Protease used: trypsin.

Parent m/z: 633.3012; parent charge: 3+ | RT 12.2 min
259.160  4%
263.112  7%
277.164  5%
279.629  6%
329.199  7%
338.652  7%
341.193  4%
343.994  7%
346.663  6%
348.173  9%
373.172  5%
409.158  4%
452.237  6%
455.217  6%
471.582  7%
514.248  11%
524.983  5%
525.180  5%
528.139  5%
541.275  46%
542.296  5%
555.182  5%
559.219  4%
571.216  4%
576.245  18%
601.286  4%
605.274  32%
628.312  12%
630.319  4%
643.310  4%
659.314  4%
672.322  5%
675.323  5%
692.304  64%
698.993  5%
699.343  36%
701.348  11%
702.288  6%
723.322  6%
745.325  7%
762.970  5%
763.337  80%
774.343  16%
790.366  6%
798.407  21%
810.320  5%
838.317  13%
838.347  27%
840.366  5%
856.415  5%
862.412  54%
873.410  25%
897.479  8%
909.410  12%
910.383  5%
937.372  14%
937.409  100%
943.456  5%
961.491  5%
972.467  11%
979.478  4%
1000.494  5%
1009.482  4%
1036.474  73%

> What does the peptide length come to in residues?
A total of 17 residues.

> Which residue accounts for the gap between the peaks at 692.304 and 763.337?
Here the gap is 71.033, a match for alanine (A) with its residue mass of 71.037.

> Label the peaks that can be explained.
605.274 is y5, 692.304 is y6, 763.337 is y7, 862.412 is y8, 961.491 is y9, 576.245 is b5, 723.322 is b6, 838.347 is b7, 937.409 is b8, 1036.474 is b9, 541.275 is y5-CH4SO, 699.343 is y7-CH4SO, 745.325 is y7-H2O, 373.172 is y7-H2O(2+), 798.407 is y8-CH4SO, 897.479 is y9-CH4SO, 943.456 is y9-H2O, 559.219 is b5-NH3, 659.314 is b6-CH4SO, 774.343 is b7-CH4SO, 873.410 is b8-CH4SO, 909.410 is a8, 409.158 is internal M(ox)NF

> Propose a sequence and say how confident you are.
  KGEM(ox)NFDVVVASPDAM(ox)R - 0.99

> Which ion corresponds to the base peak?
The ion observed at m/z 937.409 is b8. It represents the first 8 residues (KGEMNFDV), charge 1+.